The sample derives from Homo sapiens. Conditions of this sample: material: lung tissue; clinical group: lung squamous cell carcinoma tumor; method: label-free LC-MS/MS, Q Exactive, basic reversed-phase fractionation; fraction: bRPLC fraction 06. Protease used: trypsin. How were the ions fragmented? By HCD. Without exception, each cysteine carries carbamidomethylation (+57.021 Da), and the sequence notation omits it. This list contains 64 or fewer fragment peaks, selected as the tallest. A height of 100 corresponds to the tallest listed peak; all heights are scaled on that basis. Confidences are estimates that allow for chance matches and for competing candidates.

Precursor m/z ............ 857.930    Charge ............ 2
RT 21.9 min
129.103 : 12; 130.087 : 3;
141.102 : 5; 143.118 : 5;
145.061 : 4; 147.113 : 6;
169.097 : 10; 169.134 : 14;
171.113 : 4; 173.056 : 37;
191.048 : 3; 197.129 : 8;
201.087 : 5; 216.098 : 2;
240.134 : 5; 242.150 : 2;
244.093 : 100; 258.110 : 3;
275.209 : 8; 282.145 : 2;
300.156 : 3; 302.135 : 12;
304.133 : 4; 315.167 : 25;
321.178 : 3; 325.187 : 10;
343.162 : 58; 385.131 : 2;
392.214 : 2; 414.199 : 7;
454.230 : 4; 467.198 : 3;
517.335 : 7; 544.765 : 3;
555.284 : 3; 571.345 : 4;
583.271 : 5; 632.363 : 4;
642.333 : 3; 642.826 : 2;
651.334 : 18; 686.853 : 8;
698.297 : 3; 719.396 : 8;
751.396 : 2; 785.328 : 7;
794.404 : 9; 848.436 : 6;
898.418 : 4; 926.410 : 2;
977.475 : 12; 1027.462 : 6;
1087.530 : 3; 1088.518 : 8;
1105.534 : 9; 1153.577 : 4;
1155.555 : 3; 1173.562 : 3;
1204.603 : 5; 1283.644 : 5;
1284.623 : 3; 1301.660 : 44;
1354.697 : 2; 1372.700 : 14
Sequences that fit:
1) [+43.0058]-EAVAPVQEESDLEKK, 99%
Modifications: carbamylation on the N-terminus
Elemental formula: C72H119N19O29
Intensity explained: 84%
Backbone bonds with an ion: 13 of 14
Precursor neutral mass: 1713.845 Da
Peak identities: [(129.10, "y1-H2O+"), (130.09, "y1-NH3+"), (141.10, "AP-CO internal"), (143.12, "AV-CO internal"), (145.06, "a1+"), (147.11, "y1+"), (169.10, "AP internal"), (169.13, "PV-CO internal"), (171.11, "AV internal"), (173.06, "b1+"), (197.13, "PV internal"), (216.10, "a2+"), (242.15, "AVA internal"), (244.09, "b2+"), (258.11, "QE internal"), (275.21, "y2+"), (315.17, "a3+"), (325.19, "PVQ internal"), (343.16, "b3+"), (414.20, "b4+"), (454.23, "PVQE internal"), (517.34, "y4+"), (544.77, "y9-NH3++"), (583.27, "PVQEE internal"), (632.36, "y5+"), (642.33, "y11-H2O++"), (642.83, "y11-NH3++"), (651.33, "y11++"), (686.85, "y12++"), (719.40, "y6+"), (848.44, "y7+"), (977.48, "y8+"), (1087.53, "y9-H2O+"), (1088.52, "y9-NH3+"), (1105.53, "y9+"), (1204.60, "y10+"), (1283.64, "y11-H2O+"), (1284.62, "y11-NH3+"), (1301.66, "y11+"), (1354.70, "y12-H2O+"), (1372.70, "y12+")]